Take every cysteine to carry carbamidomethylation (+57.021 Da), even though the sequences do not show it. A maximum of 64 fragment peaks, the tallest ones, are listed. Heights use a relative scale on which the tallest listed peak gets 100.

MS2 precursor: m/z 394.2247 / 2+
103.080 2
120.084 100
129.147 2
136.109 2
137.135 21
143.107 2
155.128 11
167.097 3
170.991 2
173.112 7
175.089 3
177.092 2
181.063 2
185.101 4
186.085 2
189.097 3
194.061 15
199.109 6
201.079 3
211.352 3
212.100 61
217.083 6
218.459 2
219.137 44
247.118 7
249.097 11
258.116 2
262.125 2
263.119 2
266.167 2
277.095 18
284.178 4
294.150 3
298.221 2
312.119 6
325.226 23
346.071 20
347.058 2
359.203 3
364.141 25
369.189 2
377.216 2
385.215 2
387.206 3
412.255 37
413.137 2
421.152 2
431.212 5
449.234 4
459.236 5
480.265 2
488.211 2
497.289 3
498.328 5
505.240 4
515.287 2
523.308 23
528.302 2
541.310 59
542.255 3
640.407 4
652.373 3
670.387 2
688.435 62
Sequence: VFESIGK(+8.01)
Chance of being right: 0.99
Modifications: a heavy SILAC label on K7
Chemical formula: C30[13C]6H58N6[15N]2O11
Error: -2.4 ppm
Cleavages seen: 4 of 6
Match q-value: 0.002
Protein: Prohibitin 1 (PHB1, P35232)
Taxon: Homo sapiens
Observed mass: 786.435 Da
Order not fixed by the main ion series: V1-F2, I5-G6
Interpreted peaks: 155.128 y1 | 325.226 y3 | 412.255 y4 | 541.310 y5 | 523.308 y5-H2O | 670.387 y6-H2O | 385.215 p-H2O²⁺

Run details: The sample under study is from Homo sapiens. Sample conditions: strain: HEK293 Flp-In T-REx; material: whole cell lysate; medium: SILAC DMEM high glucose with 10% dialyzed FBS; time: 72 h after siRNA transfection; silac mix: TRABD siRNA versus non-targeting siRNA. For digestion, trypsin was used. The fragmentation method was HCD, and the measurements were made on Orbitrap Ascend.